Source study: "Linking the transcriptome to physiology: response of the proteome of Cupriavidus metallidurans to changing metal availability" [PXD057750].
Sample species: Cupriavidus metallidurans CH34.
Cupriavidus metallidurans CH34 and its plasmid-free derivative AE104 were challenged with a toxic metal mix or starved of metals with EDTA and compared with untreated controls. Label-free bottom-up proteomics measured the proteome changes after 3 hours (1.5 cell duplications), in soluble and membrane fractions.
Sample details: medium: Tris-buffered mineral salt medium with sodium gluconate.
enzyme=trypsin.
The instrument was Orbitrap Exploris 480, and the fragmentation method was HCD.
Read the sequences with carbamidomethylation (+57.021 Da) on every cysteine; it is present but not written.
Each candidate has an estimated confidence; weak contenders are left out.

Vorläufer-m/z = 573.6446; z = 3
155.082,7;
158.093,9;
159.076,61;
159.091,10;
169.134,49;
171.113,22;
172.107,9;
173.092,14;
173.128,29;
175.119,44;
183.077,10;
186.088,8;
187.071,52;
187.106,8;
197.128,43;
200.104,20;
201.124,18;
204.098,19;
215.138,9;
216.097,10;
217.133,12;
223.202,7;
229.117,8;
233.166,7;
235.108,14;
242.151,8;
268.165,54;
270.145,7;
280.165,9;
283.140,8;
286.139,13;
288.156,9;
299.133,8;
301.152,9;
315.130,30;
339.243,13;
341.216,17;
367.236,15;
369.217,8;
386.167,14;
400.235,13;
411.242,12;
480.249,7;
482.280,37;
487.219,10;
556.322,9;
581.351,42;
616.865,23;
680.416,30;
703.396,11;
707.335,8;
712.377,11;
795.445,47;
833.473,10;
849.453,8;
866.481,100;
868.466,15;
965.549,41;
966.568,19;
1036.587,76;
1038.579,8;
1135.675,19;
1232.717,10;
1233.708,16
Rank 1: DAQATPVAVADVVAHVR
Match probability: 0.99
Could also be: none
Modifications: none
Calculated monoisotopic mass: 1717.9111 Da
Explained intensity: 74%
Backbone bonds with an ion: 14 of 16
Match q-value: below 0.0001
Source protein: Proline--tRNA ligase (proS, Q1LIQ4)
Taxon: Cupriavidus metallidurans
Fragment annotation:
155.082 → int. AT-H2O
158.093 → y1-NH3
159.076 → a2
169.134 → int. PV-CO
171.113 → int. VA
172.107 → int. AQ-CO
173.092 → int. AT
175.119 → y1
187.071 → b2
197.128 → int. PV
200.104 → int. AQ
242.151 → int. AVA
268.165 → int. PVA
270.145 → int. ATP
283.140 → int. QAT-H2O
286.139 → int. VAD
301.152 → int. QAT
315.130 → b3
341.216 → int. VAVA
367.236 → int. PVAV
386.167 → b4
411.242 → y3
482.280 → y4
487.219 → b5
581.351 → y5
616.865 → y12²⁺
680.416 → y6
795.445 → y7
849.453 → y8-NH3
866.481 → y8
965.549 → y9
1036.587 → y10
1135.675 → y11
1232.717 → y12